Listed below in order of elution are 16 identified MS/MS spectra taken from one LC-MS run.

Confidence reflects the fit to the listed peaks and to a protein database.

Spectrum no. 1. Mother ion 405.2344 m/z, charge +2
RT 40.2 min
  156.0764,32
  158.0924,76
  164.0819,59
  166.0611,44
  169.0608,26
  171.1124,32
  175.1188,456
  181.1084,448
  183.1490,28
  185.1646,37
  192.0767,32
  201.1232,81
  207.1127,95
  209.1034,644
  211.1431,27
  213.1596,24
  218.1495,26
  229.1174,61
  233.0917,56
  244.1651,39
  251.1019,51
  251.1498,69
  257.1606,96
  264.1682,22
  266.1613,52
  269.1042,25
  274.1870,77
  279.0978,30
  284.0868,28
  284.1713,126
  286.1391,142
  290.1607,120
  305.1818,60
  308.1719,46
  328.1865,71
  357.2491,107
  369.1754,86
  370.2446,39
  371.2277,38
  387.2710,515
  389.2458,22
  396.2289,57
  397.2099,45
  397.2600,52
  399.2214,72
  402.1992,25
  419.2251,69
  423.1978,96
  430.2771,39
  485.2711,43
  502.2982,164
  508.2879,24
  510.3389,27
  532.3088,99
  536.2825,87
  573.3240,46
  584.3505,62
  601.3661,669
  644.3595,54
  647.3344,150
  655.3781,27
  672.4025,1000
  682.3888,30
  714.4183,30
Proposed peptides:
  HAVDLVR 99%
Chemical formula: C35H60N12O10
Calculated mass: 808.4555 Da
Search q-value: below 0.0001
What each peak is:
158.0924,y1-NH3
171.1124,AV internal
175.1188,y1
181.1084,a2
185.1646,LV-CO internal
201.1232,DL-CO internal
209.1034,b2
213.1596,LV internal
229.1174,DL internal
257.1606,y2-NH3
274.1870,y2
286.1391,AVD internal
290.1607,b3-H2O
308.1719,b3
328.1865,VDL internal
370.2446,y3-NH3
387.2710,y3
396.2289,precursor-H2O++
399.2214,AVDL internal
423.1978,b4
485.2711,y4-NH3
502.2982,y4
508.2879,a5
536.2825,b5
601.3661,y5
655.3781,y6-NH3
672.4025,y6

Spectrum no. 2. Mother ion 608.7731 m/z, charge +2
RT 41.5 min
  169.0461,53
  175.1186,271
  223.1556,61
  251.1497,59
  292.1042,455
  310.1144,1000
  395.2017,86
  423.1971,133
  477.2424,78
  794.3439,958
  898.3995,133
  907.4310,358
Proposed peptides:
  GDHIADMGSTGR 90%
Chemical formula: C47H77N17O19S
Calculated mass: 1215.5302 Da
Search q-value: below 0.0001
What each peak is:
175.1186,y1
223.1556,HI-CO internal
251.1497,HI internal
292.1042,b3-H2O
310.1144,b3
395.2017,a4
423.1971,b4
477.2424,y5
794.3439,y8
907.4310,y9

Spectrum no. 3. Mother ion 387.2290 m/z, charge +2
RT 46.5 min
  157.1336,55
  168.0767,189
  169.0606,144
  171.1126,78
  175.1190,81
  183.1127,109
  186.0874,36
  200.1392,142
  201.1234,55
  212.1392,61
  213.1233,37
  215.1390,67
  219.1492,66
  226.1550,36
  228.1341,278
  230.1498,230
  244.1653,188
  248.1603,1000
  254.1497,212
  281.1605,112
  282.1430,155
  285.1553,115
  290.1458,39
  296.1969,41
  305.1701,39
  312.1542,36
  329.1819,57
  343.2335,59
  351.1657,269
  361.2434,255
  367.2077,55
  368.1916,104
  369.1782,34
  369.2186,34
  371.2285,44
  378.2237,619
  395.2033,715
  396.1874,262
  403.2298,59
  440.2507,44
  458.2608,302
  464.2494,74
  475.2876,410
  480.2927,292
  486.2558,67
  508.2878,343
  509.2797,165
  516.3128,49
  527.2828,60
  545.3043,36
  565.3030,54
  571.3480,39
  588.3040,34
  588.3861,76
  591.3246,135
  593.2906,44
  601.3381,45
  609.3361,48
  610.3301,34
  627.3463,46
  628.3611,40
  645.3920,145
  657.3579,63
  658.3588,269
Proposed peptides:
  QGLNITK 99%
Chemical formula: C33H60N10O11
Calculated mass: 772.4443 Da
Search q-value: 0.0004
What each peak is:
168.0767,b2-H2O
169.0606,b2-NH3
171.1126,GL internal
186.0874,b2
200.1392,LN-CO internal
215.1390,IT internal
228.1341,LN internal
230.1498,y2-H2O
248.1603,y2
281.1605,b3-H2O
282.1430,b3-NH3
285.1553,GLN internal
329.1819,NIT internal
343.2335,y3-H2O
361.2434,y3
378.2237,precursor-H2O++
395.2033,b4-H2O
396.1874,b4-NH3
458.2608,y4-NH3
475.2876,y4
508.2878,b5-H2O
571.3480,y5-NH3
609.3361,b6-H2O
627.3463,b6
628.3611,y6-NH3
645.3920,y6

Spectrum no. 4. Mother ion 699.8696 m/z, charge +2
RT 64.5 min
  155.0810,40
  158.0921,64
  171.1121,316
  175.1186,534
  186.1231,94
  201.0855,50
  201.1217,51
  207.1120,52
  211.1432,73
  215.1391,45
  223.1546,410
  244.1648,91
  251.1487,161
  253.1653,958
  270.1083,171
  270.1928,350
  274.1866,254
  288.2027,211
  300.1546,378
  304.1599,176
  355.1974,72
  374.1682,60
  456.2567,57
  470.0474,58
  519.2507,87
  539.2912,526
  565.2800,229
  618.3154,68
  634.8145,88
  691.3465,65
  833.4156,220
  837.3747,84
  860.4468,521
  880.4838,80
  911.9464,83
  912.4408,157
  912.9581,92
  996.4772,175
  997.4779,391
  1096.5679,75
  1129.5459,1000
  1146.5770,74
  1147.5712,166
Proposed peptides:
  LRPGDLVEQSER 90%
Chemical formula: C58H99N19O21
Calculated mass: 1397.7263 Da
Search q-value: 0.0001
What each peak is:
155.0810,PG internal
158.0921,y1-NH3
175.1186,y1
253.1653,b2-NH3
270.1083,PGD internal
270.1928,b2
304.1599,y2
374.1682,y3-NH3
519.2507,y4
539.2912,b5
565.2800,y10++
634.8145,y11-NH3++
691.3465,precursor-NH3++
860.4468,y7
880.4838,b8
1129.5459,y10

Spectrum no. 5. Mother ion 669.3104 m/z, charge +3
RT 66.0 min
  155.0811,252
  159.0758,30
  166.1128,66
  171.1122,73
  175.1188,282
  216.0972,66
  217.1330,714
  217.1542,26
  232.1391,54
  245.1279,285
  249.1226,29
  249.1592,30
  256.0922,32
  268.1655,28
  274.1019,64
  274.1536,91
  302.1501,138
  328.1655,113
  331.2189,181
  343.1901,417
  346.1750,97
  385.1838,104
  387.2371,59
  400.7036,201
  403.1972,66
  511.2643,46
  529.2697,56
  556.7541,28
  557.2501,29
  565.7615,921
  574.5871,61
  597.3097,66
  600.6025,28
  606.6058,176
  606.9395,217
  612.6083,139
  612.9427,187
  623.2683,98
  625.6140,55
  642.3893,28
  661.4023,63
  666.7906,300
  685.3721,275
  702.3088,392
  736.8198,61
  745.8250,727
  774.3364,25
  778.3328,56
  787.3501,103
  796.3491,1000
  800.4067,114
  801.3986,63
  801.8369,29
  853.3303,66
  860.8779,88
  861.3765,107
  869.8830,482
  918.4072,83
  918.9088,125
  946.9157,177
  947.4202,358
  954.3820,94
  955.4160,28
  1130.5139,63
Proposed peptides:
  IGPFTSASDGTGDDAGPERR 99%
Chemical formula: C82H128N26O33
Calculated mass: 2004.9137 Da
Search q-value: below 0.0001
What each peak is:
155.0811,GP internal
159.0758,SA internal
166.1128,y2++
171.1122,b2
175.1188,y1
216.0972,GTG internal
217.1330,PF-CO internal
245.1279,PF internal
249.1226,FT internal
256.0922,ASD-H2O internal
268.1655,b3
274.1019,ASD internal
302.1501,GPF internal
328.1655,PFT-H2O internal
331.2189,y2
343.1901,y6++
346.1750,PFT internal
400.7036,y7++
403.1972,GPFT internal
556.7541,y11-H2O++
557.2501,y11-NH3++
565.7615,y11++
597.3097,y5-NH3
612.6083,y18+++
612.9427,y18+++ iso1
623.2683,y12++
666.7906,y13++
685.3721,y6
702.3088,y14++
736.8198,y15-H2O++
745.8250,y15++
787.3501,y16-H2O++
796.3491,y16++
800.4067,y7
860.8779,y17-H2O++
861.3765,y17-NH3++
869.8830,y17++
918.4072,y18++
918.9088,y18++ iso1
946.9157,y19++
947.4202,y19++ iso1
955.4160,y9-NH3
1130.5139,y11

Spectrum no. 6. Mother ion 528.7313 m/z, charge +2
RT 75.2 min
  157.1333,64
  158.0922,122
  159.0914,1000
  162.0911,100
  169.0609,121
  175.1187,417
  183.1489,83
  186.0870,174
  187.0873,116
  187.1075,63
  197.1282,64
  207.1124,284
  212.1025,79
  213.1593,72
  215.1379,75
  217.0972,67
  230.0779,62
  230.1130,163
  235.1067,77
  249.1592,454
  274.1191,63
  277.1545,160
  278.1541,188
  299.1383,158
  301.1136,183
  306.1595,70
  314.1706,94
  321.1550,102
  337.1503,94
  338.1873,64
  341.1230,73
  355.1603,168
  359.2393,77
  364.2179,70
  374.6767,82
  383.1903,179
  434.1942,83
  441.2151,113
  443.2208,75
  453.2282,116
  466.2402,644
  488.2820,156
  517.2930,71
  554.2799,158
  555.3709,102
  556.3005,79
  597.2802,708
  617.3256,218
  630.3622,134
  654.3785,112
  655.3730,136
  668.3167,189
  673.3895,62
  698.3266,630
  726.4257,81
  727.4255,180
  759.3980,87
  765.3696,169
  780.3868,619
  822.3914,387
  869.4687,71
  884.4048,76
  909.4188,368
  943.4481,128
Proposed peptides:
  GDWTMGAYR 99%
Chemical formula: C46H65N13O14S
Calculated mass: 1055.4495 Da
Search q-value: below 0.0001
What each peak is:
158.0922,y1-NH3
159.0914,imm(W)
175.1187,y1
321.1550,y2-NH3
341.1230,b3-H2O
434.1942,y7-NH3++
466.2402,y4
597.2802,y5
698.3266,y6
884.4048,y7

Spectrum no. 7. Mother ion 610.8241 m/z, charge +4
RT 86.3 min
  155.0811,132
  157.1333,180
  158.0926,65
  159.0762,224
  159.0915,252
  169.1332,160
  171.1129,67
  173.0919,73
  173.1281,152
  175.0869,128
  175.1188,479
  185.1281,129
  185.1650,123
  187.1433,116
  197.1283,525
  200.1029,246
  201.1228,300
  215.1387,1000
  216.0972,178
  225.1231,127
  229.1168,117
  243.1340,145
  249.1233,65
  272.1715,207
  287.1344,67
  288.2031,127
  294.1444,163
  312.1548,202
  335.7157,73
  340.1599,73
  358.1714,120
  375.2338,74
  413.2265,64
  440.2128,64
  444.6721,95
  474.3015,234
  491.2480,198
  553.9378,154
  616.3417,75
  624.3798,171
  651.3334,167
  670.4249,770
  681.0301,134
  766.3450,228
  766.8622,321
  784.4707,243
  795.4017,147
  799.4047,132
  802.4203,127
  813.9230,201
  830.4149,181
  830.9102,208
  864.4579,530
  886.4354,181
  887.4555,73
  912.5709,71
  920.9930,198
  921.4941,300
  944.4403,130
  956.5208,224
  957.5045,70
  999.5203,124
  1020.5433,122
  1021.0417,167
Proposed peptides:
  EISAGAAITVDRDNDKNPVVSLR 99%
Chemical formula: C102H174N32O37
Calculated mass: 2439.2718 Da
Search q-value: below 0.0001
What each peak is:
157.1333,AI-CO internal
158.0926,y1-NH3
159.0762,SA internal
169.1332,PV-CO internal
173.1281,IS-CO internal
175.1188,y1
185.1281,AI internal
197.1283,PV internal
200.1029,AGA internal
201.1228,IS internal
215.1387,a2
216.0972,SAG internal
225.1231,b2-H2O
243.1340,b2
287.1344,SAGA internal
288.2031,y2
312.1548,b3-H2O
335.7157,y6++
358.1714,NDK internal
375.2338,y3
440.2128,b5-H2O
474.3015,y4
670.4249,y6
784.4707,y7
813.9230,y14++
864.4579,y15++
912.5709,y8
920.9930,y16++
921.4941,y16++ iso1
956.5208,y17++
1020.5433,y19++
1021.0417,y19++ iso1

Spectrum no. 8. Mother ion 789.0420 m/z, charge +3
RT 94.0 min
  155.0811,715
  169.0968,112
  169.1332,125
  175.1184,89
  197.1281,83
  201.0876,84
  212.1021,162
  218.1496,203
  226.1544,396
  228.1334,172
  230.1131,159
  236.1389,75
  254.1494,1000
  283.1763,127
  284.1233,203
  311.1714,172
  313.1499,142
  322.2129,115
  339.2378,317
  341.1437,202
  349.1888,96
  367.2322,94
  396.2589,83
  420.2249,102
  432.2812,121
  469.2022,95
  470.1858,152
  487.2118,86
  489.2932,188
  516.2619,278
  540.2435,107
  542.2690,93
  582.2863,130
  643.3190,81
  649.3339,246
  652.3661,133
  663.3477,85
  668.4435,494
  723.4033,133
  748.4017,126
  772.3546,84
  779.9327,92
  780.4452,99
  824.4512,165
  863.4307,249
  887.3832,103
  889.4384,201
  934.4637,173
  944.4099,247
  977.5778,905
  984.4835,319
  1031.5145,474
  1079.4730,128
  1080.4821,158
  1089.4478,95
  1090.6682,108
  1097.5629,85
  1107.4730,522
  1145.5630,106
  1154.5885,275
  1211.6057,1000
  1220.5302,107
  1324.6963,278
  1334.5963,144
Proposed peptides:
  GAIYHTEDGYINPADVTQAMAK 99%
Chemical formula: C103H157N27O35S
Calculated mass: 2364.1056 Da
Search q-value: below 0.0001
What each peak is:
218.1496,y2
284.1233,PAD internal
349.1888,y3
420.2249,y4
516.2619,y10++
542.2690,b5
643.3190,b6
649.3339,y6
748.4017,y7
772.3546,b7
863.4307,y8
887.3832,b8
934.4637,y9
944.4099,b9
1031.5145,y10
1079.4730,a10
1080.4821,a10 iso1
1089.4478,b10-H2O
1107.4730,b10
1145.5630,y11
1334.5963,b12
Apparently also in the isolation window: GPVIGGLC[Carbamidomethyl]TAGYTLAK (2+), giving b2 155.0811, b3 254.1494, b4 367.2322, y4 432.2812, y6 652.3661, y7 723.4033, y8 824.4512, y9 984.4835, y10 1097.5629, y11 1154.5885, y12 1211.6057, y13 1324.6963

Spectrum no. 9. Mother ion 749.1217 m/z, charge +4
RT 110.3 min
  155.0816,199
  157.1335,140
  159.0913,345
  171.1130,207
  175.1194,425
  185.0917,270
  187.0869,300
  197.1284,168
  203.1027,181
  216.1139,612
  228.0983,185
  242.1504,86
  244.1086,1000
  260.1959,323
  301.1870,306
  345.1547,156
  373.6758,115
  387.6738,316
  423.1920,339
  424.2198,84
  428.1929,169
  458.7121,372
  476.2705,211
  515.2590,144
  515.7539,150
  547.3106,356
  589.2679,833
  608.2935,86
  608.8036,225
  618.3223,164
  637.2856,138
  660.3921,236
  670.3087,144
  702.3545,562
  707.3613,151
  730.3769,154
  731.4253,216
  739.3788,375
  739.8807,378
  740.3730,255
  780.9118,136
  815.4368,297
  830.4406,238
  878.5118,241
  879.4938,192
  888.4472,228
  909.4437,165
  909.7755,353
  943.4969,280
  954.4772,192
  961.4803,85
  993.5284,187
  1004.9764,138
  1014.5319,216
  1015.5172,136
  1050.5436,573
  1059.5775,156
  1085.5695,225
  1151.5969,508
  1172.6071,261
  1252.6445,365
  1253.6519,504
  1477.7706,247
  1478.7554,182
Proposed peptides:
  IGPPTEPDHAALWMPAHSAAQLLGNAGDR 90%
Chemical formula: C131H201N39O40S
Calculated mass: 2992.4614 Da
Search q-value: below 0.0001
What each peak is:
159.0913,imm(W)
171.1130,b2
175.1194,y1
589.2679,y6
637.2856,PPTEPD internal
702.3545,y7
730.3769,y15-H2O++
739.3788,y15++
739.8807,y15++ iso1
815.4368,y8
909.4437,y26+++
909.7755,y26+++ iso1
943.4969,y9
954.4772,y18++
1014.5319,y10
1085.5695,y11
1172.6071,y12
Apparently also in the isolation window: GWTTGDFALASELK (2+), giving b2 244.1086, y2 260.1959, b3 345.1547, y4 476.2705, y5 547.3106, y6 660.3921, y9 993.5284, y10 1050.5436, y11 1151.5969, y12 1252.6445

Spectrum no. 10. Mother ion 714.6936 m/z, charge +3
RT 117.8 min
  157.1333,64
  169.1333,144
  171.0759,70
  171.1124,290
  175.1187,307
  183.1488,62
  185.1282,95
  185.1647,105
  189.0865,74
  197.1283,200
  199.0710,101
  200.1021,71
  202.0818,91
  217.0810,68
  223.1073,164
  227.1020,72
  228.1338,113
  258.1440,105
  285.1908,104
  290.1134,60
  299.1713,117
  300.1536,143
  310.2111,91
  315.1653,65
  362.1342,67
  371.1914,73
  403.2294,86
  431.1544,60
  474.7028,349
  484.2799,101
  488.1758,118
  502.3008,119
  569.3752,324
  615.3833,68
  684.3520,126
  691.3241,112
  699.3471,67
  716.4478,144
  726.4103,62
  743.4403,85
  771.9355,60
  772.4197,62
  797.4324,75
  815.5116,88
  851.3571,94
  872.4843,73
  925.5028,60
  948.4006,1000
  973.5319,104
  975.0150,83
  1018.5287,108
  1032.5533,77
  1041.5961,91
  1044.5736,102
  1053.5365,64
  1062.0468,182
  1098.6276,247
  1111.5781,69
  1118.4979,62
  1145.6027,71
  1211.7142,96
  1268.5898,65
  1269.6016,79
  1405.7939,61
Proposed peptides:
  GIELAEAIVQAVPC[Carbamidomethyl]C[Carbamidomethyl]EQVR 98%
Chemical formula: C90H152N26O30S2
Calculated mass: 2141.0609 Da
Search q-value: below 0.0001
What each peak is:
171.1124,b2
175.1187,y1
299.1713,VQA internal
300.1536,b3
474.7028,y7++
484.2799,b5
684.3520,b7
691.3241,y5
797.4324,b8
851.3571,y6
948.4006,y7
1118.4979,y9

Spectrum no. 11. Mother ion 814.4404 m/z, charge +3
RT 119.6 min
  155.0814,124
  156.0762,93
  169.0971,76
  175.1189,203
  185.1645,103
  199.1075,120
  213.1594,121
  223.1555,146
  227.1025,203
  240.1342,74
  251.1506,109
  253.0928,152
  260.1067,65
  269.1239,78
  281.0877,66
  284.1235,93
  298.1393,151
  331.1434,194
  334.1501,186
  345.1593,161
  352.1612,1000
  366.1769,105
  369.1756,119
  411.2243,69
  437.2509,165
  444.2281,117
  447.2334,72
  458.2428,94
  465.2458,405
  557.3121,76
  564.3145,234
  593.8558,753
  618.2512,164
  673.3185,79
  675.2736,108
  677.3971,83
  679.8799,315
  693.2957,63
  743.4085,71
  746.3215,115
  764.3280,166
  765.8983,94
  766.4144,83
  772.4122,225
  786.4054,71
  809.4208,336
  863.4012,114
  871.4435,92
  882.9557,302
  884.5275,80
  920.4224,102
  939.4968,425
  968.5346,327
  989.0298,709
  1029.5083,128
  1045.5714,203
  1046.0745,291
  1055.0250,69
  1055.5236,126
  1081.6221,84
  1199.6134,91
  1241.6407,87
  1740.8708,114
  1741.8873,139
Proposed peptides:
  VDHIVLFSGDGDFRPLVASLQR 90%
Chemical formula: C110H173N31O32
Calculated mass: 2440.2863 Da
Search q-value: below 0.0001
What each peak is:
175.1189,y1
185.1645,IV-CO internal
213.1594,IV internal
223.1555,HI-CO internal
251.1506,HI internal
253.0928,DH internal
334.1501,b3-H2O
352.1612,b3
366.1769,DHI internal
437.2509,a4
447.2334,b4-H2O
465.2458,b4
564.3145,b5
593.8558,y10++
677.3971,b6
679.8799,y12++
765.8983,y14++
809.4208,y15++
882.9557,y16++
939.4968,y17++
989.0298,y18++
1045.5714,y19++
1046.0745,y19++ iso1

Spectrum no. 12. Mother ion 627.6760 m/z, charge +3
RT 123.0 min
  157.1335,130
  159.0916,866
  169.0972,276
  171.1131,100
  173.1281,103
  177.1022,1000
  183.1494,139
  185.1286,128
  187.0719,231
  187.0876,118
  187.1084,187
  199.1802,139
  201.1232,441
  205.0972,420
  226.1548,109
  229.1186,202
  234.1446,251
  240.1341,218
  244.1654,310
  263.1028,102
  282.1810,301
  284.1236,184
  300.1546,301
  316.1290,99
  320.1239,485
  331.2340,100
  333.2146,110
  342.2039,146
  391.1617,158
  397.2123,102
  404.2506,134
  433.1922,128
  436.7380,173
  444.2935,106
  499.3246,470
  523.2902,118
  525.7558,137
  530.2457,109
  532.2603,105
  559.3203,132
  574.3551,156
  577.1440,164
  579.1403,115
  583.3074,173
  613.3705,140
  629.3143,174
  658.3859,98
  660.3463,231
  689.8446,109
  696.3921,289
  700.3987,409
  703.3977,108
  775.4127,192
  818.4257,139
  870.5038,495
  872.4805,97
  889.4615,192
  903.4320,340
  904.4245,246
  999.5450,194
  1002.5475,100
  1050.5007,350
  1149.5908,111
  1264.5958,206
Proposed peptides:
  LSVDPALWEGLSNPAALK 99%
Chemical formula: C86H137N21O26
Calculated mass: 1880.0044 Da
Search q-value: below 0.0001
What each peak is:
159.0916,imm(W)
173.1281,a2
201.1232,b2
240.1341,PAA internal
282.1810,b3-H2O
284.1236,DPA internal
300.1546,EGL internal
331.2340,y3
397.2123,b4-H2O
499.3246,y5
583.3074,b6
613.3705,y6
696.3921,b7
700.3987,y7
870.5038,y9
999.5450,y10
Apparently also in the isolation window: GFDALIDVFGADHGGYVK (3+), giving b2 205.0972, b3 320.1239, b4 391.1617, y5 523.2902, y6 660.3463, y9 903.4320, y10 1050.5007, y12 1264.5958

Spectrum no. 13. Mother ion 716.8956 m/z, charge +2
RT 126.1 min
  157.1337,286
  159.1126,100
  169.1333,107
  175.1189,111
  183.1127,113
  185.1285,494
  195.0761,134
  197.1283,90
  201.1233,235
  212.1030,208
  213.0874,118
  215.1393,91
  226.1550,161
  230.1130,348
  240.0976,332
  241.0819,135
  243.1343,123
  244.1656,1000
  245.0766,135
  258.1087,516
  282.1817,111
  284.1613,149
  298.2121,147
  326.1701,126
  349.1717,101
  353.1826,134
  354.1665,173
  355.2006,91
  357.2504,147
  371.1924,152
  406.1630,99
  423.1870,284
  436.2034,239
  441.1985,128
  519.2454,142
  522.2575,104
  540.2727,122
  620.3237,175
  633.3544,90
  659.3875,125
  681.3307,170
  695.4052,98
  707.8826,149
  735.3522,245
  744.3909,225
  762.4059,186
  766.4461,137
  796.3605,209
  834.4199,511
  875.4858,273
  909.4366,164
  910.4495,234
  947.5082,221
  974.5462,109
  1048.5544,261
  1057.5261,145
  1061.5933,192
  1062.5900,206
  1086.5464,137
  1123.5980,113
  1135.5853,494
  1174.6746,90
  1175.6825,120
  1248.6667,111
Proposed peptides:
  LAISTIVDALSSDK 99%
Chemical formula: C62H109N15O23
Calculated mass: 1431.7821 Da
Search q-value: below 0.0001
What each peak is:
157.1337,a2
185.1285,b2
298.2121,b3
349.1717,y3
436.2034,y4
620.3237,y6
735.3522,y7
834.4199,y8
947.5082,y9
1048.5544,y10
1135.5853,y11
1248.6667,y12
Apparently also in the isolation window: QEISVIEEFLPK (2+), giving y2 244.1656, b2 258.1087, y3 357.2504, b3 371.1924, y6 762.4059, y7 875.4858, y9 1061.5933, y10 1174.6746

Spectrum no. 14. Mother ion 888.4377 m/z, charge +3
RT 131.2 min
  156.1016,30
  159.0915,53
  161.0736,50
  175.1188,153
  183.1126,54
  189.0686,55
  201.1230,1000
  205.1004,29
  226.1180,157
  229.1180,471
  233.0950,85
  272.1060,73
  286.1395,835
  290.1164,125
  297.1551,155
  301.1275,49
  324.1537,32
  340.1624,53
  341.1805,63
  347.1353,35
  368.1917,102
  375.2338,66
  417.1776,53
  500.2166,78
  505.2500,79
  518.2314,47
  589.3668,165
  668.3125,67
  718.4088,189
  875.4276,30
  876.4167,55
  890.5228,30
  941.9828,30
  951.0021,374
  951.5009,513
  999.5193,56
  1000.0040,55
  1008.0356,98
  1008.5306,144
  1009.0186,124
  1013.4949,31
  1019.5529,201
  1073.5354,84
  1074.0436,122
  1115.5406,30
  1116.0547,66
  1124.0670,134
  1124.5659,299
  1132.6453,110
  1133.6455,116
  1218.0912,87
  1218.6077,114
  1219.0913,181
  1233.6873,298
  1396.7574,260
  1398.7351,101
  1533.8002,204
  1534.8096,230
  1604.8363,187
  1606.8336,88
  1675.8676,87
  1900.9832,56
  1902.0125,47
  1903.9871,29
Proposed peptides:
  DLGMTMNPQAAHYTLMGIETLSLR 99%
Chemical formula: C114H187N31O36S3
Calculated mass: 2662.2917 Da
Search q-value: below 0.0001
What each peak is:
161.0736,GM-CO internal
175.1188,y1
189.0686,GM internal
201.1230,a2
205.1004,MT-CO internal
226.1180,PQ internal
229.1180,b2
233.0950,MT internal
272.1060,GMT-H2O internal
286.1395,b3
290.1164,GMT internal
297.1551,PQA internal
301.1275,HY internal
340.1624,NPQ internal
347.1353,TMN internal
368.1917,PQAA internal
375.2338,y3
417.1776,b4
500.2166,b5-H2O
505.2500,PQAAH internal
518.2314,b5
589.3668,y5
668.3125,PQAAHY internal
718.4088,y6
941.9828,y17-H2O++
951.0021,y17++
951.5009,y17++ iso1
999.5193,y18-NH3++
1008.0356,y18++
1008.5306,y18++ iso1
1019.5529,y9
1073.5354,y19++
1074.0436,y19++ iso1
1115.5406,y20-NH3++
1124.0670,y20++
1124.5659,y20++ iso1
1132.6453,y10
1133.6455,y10 iso1
1218.0912,y22++
1233.6873,y11
1396.7574,y12
1533.8002,y13
1534.8096,y13 iso1
1604.8363,y14
1675.8676,y15
1900.9832,y17

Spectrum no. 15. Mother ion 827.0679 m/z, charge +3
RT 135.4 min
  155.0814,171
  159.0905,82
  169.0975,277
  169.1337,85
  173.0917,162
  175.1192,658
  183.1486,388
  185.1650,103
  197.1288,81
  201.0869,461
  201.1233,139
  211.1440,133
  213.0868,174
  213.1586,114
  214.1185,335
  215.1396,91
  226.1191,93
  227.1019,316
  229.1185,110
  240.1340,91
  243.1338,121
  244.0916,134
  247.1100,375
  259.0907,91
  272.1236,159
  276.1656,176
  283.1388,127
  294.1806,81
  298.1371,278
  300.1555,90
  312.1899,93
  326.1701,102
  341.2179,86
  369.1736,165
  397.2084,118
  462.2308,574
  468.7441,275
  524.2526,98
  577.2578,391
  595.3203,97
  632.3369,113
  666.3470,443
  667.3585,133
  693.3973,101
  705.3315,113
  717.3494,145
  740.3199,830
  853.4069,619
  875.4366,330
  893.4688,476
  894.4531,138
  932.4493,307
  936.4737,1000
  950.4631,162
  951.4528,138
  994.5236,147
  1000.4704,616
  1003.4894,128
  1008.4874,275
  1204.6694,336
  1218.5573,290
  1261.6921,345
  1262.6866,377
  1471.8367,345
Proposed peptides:
  EELDHVGLGPLTSMFLYDATDR 90%
Chemical formula: C109H167N27O37S
Calculated mass: 2478.1737 Da
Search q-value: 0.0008
What each peak is:
175.1192,y1
259.0907,b2
294.1806,PLT-H2O internal
312.1899,PLT internal
462.2308,y4
524.2526,b10++
577.2578,y5
705.3315,b6-H2O
740.3199,y6
853.4069,y7
875.4366,b8-H2O
932.4493,b9-H2O
950.4631,b9
1000.4704,y8
1218.5573,y10

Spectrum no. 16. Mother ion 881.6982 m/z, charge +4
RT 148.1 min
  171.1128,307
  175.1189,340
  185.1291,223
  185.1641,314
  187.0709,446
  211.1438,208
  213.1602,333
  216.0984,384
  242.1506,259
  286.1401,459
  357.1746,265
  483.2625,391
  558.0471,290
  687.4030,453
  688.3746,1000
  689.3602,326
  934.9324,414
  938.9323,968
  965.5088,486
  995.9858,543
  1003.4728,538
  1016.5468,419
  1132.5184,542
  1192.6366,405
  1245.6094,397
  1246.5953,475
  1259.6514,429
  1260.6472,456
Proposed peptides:
  LNRPDALNALNTQLLGELC[Carbamidomethyl]TALEEADGNDKVR 90%
Chemical formula: C147H247N45O53S
Calculated mass: 3522.7737 Da
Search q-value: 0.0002
What each peak is:
171.1128,LG internal
175.1189,y1
185.1291,AL internal
187.0709,DA internal
216.0984,NT internal
242.1506,QL internal
483.2625,b9++
688.3746,y6
938.9323,y17++
965.5088,b9
1003.4728,y9
1132.5184,y10
1192.6366,b11
1245.6094,y11

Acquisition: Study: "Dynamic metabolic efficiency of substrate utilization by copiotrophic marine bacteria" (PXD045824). Species listed for the study: Alteromonas macleodii and Ruegeria pomeroyi DSS-3. Protease for the digest: trypsin. Instrument of acquisition: Orbitrap Fusion.